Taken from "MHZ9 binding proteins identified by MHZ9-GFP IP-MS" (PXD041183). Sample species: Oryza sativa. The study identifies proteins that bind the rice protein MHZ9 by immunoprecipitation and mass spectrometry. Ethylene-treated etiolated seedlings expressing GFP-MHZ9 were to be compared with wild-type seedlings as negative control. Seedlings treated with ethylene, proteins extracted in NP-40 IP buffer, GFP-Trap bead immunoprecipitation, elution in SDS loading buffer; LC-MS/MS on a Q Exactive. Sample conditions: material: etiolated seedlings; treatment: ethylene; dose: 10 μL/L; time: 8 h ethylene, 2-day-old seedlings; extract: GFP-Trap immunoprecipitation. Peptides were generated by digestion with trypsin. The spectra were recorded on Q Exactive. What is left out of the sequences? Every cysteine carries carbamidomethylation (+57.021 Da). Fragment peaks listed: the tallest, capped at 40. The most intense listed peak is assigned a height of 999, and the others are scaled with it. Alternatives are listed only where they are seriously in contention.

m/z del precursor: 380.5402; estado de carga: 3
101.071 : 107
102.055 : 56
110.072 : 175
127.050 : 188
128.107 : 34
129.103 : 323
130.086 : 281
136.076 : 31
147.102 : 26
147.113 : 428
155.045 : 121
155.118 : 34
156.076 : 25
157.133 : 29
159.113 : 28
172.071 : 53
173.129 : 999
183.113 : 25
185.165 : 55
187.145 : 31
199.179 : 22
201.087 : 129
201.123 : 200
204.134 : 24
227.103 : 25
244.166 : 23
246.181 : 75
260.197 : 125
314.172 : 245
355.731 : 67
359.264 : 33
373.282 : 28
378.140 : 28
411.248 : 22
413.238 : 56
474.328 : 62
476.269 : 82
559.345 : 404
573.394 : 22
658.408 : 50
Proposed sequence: GNEEHVTLIK [secure]
Modified residues: none
Molecular formula: C49H82N14O17
Calculated monoisotopic mass: 1138.5982 Da
Share of listed intensity explained: 38%
Bonds covered: 7 of 9
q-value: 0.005
Protein's organism: Oryza sativa
Residues the ladder does not order: G1-N2
Annotation: 147.113 is y(1); 260.197 is y(2); 373.282 is y(3); 187.145 is y(3)^2; 474.328 is y(4); 573.394 is y(5); 355.731 is y(6)^2; 172.071 is b(2); 129.103 is y(1)-H2O; 130.086 is y(1)-NH3; 411.248 is y(7)-H2O^2; 155.045 is b(2)-NH3; 102.055 is immonium E; 110.072 is immonium H